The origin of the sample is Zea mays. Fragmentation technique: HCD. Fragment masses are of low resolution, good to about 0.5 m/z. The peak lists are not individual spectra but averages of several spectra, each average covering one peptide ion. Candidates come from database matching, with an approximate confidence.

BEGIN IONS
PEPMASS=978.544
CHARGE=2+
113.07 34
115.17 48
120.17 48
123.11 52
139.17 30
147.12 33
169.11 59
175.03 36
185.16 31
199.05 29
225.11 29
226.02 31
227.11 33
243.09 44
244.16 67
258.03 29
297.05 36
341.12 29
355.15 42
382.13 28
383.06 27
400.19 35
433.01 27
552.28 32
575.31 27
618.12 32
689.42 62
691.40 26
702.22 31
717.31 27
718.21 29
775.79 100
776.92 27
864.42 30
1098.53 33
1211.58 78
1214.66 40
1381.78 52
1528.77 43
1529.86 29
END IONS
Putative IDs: {"VGTGIFGLLQNLELEQPK": 0.90}
PTMs: none | Intensity explained: 43%
What each peak is: 1211.58 [y_10], 244.16 [y_2], 1381.78 [y_12], 120.17 [immonium F], 1528.77 [y_13], 355.15 [y_3-NH3], 297.05 [b_4-H2O], 400.19 [a_5], 1098.53 [y_9], 147.12 [y_1], 227.11 [y_2-NH3], 139.17 [b_2-H2O], 1529.86 [y_13 13C], 258.03 [b_3], 575.31 [b_6], 717.31 [a_8], 691.40 [y_12++]